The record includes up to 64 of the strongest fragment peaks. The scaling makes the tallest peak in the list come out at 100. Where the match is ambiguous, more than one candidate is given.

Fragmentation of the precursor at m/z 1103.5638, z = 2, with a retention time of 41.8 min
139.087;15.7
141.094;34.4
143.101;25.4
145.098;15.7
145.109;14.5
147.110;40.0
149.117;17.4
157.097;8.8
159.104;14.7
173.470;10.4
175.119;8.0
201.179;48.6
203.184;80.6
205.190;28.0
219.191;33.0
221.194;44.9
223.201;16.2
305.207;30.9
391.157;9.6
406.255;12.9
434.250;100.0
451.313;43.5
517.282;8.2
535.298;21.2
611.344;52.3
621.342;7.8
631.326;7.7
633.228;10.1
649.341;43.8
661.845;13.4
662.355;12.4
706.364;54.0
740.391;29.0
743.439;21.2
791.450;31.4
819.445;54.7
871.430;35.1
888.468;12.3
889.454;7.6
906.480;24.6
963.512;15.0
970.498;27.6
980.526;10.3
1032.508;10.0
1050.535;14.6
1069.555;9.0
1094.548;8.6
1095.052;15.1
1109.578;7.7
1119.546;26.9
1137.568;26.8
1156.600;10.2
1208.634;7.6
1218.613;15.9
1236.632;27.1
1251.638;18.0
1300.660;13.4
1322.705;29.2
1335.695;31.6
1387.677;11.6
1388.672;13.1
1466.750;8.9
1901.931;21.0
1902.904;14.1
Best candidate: [iTRAQ8plex]-ETNGLSGSSVVMEC[Carbamidomethyl]K[iTRAQ8plex]
How sure: 0.99
Molecular formula: C77[13C]14H156N24[15N]2O32S2
Theoretical neutral mass: 2205.1231 Da
Mass error: -4.5 ppm
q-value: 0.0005
Organism: Sus scrofa
Precursor neutral mass: 2205.113 Da
Ions assigned: 406.255 -> a1+, 434.250 -> b1+, 451.313 -> y1+, 535.298 -> b2+, 611.344 -> y2+, 621.342 -> a3+, 631.326 -> b3-H2O+, 649.341 -> b3+, 706.364 -> b4+, 740.391 -> y3+, 791.450 -> a5+, 819.445 -> b5+, 871.430 -> y4+, 888.468 -> b6-H2O+, 889.454 -> b6-NH3+, 906.480 -> b6+, 963.512 -> b7+, 970.498 -> y5+, 1032.508 -> b8-H2O+, 1050.535 -> b8+, 1069.555 -> y6+, 1094.548 -> precursor-H2O++, 1095.052 -> precursor-NH3++, 1119.546 -> b9-H2O+, 1137.568 -> b9+, 1156.600 -> y7+, 1208.634 -> a10+, 1218.613 -> b10-H2O+, 1236.632 -> b10+, 1300.660 -> y9+, 1335.695 -> b11+, 1387.677 -> y10+, 1388.672 -> y10+ 13C, 1466.750 -> b12+

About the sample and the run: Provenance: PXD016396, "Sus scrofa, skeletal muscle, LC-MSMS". organism=Sus scrofa domesticus. Recorded for this sample: run type: fraction series; strain: Duroc x Landrace x Large White crossbred; material: longissimus dorsi skeletal muscle; multiplexed diets: control (1.31% lysine), lysine deficiency (0.83% lysine), lysine rescue, pooled reference; fraction: 10. Peptides were produced with trypsin as the protease. Instrument: Orbitrap Fusion; fragmentation: HCD.